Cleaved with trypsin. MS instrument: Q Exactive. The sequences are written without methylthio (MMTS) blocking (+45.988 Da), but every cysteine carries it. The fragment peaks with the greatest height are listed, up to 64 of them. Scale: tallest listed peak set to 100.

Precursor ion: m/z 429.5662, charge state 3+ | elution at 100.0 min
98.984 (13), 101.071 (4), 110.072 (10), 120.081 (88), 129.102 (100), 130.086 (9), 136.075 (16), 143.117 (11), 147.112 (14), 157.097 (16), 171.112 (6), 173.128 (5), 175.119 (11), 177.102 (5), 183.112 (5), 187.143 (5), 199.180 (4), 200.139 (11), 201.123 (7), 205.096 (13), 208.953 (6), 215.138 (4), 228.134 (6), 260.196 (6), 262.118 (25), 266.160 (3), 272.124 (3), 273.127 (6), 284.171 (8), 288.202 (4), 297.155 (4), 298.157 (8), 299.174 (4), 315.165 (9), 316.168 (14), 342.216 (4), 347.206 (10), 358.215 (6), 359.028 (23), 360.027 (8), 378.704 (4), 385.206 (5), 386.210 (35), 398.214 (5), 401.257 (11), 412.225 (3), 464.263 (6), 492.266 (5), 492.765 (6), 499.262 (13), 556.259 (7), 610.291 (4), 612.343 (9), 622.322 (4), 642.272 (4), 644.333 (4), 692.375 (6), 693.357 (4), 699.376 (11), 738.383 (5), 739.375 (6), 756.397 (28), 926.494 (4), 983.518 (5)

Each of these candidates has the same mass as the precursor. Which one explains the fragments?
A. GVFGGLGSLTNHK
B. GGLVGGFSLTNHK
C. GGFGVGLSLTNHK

Choice A, GVFGGLGSLTNHK. Looking at matched b and y ions, we get 12 for A, 7 for B and 7 for C.

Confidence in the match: 99%
Fragment ions: 110.072 is immonium H, 120.081 is immonium F, 129.102 is a2, 130.086 is y1-NH3, 143.117 is int GL-CO, 147.112 is y1, 157.097 is b2, 171.112 is int GL, 173.128 is int SL-CO, 177.102 is int FG-CO, 183.112 is int SL-H2O, 187.143 is int LT-CO, 201.123 is int SL, 205.096 is int FG, 215.138 is int LT, 228.134 is int GGL, 262.118 is int FGG, 266.160 is y2-H2O, 284.171 is y2, 315.165 is int GLGS, 378.704 is y7++, 398.214 is y3, 492.266 is y10++, 492.765 is y10++ isotope, 499.262 is y4, 612.343 is y5, 699.376 is y6, 738.383 is y7-H2O, 739.375 is y7-NH3, 756.397 is y7, 926.494 is y9, 983.518 is y10